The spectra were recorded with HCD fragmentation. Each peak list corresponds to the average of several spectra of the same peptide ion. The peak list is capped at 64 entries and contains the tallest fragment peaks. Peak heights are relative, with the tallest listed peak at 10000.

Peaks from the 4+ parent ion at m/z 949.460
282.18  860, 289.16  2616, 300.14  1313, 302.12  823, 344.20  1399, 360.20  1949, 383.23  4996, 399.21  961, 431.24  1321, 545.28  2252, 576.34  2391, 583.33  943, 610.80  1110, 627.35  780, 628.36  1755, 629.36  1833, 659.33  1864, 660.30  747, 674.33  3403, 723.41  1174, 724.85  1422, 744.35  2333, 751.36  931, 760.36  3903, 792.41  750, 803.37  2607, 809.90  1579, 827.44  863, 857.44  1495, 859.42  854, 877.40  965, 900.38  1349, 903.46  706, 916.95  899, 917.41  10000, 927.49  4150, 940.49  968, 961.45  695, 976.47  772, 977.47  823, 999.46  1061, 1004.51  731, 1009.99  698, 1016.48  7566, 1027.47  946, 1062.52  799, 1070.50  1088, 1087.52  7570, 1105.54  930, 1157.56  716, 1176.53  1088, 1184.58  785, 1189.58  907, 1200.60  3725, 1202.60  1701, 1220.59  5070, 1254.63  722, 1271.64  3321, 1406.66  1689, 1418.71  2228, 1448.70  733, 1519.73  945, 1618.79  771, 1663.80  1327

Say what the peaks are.
289.16: y3 +GGR, 360.20: y4 +A, 545.28: y6 +NA, 803.37: y8 +EE, 917.41: y9 +N, 1016.48: y10 +V, 1087.52: y11 +A, 1200.60: y12 +L, 1271.64: y13 +A, 1418.71: y14 +F, 1663.80: y16 +NM, 344.20: b3 +MLV, 431.24: b4 +S, 674.33: b6 +QD, 903.46: b8 +KT, 1004.51: b9 +T, 1220.59: b11 +TD, 610.80: b11++, 659.33: b12++ +P, 1448.70: b13 +M, 724.85: b13++, 1519.73: b14 +A, 760.36: b14++, 1618.79: b15 +V, 809.90: b15++, 916.95: b17++ +VD, 1009.99: b18++ +W, 900.38: y9-NH3, 999.46: y10-NH3, 1070.50: y11-NH3, 751.36: b14-H2O++, 300.14: int PMA, 302.12: int DW, 399.21: int PMAV

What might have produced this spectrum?
MLVSQDKTTTDPMAVVDWINMFALAVNEENAAGGR
Probability correct: 0.99